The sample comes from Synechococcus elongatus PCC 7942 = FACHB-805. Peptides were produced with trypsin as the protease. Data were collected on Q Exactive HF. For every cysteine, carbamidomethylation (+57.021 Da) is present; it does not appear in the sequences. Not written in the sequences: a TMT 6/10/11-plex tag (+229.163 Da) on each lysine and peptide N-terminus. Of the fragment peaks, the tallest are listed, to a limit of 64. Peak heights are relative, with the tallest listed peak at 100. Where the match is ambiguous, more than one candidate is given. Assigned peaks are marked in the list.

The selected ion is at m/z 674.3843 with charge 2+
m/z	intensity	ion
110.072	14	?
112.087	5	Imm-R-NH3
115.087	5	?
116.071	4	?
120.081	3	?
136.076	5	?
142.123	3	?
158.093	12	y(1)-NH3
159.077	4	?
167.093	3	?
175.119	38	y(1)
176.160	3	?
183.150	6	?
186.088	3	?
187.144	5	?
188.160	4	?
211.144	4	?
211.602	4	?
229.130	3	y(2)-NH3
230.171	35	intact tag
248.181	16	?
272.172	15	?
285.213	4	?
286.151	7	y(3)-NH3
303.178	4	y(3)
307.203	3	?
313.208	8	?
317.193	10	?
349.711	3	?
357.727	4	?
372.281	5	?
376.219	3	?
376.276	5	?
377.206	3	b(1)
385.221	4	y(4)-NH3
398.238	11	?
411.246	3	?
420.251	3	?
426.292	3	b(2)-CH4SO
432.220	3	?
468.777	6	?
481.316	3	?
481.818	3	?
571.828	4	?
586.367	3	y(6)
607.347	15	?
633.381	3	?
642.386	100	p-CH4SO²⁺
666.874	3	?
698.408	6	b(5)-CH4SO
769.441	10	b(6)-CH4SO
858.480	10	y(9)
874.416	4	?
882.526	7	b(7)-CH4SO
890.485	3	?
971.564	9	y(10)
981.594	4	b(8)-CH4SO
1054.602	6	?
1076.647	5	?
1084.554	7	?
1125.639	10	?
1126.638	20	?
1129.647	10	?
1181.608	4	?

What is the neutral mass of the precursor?
Neutral mass = 2 × (m/z − 1.00728) = 1346.754 Da.

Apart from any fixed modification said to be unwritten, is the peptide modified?
Yes, as follows: oxidation on M1.

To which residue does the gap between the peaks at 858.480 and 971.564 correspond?
The gap comes to 113.084. The residue that fits is leucine or isoleucine (L/I), residue mass 113.084.

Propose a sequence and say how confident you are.
1) M[Oxidation]LGQSALVGAR: confident, 99%